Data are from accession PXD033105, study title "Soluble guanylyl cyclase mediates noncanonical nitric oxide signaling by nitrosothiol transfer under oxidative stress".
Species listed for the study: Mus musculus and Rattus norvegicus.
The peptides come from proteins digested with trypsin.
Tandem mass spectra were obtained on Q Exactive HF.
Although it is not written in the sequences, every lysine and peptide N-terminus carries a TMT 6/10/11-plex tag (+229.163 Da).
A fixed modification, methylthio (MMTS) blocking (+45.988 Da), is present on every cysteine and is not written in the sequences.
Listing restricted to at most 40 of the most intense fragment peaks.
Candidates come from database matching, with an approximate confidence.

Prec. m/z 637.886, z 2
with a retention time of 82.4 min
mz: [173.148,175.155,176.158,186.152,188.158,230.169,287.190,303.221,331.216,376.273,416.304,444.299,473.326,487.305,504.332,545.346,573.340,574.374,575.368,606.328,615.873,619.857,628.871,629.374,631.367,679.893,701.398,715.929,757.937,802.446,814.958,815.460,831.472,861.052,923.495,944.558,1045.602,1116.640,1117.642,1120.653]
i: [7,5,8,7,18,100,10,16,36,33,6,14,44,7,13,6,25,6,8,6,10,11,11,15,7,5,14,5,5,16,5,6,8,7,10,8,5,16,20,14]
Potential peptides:
#1 TLEQTPK - very high, 99%
Calculated mass: 1273.7647 Da | Share of listed intensity explained: 60% | Backbone bonds with an ion: 6 of 6 | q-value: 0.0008 | Neutral mass: 1273.757 Da
Ions assigned: y1 = 376.273 | y2 = 473.326 | y3 = 574.374 | y5 = 831.472 | y6 = 944.558 | b1 = 331.216 | b2 = 444.299 | b3 = 573.340 | b4 = 701.398 | b5 = 802.446 | a1 = 303.221 | a2 = 416.304 | a3 = 545.346 | precursor-NH3++ = 629.374 | intact tag = 230.169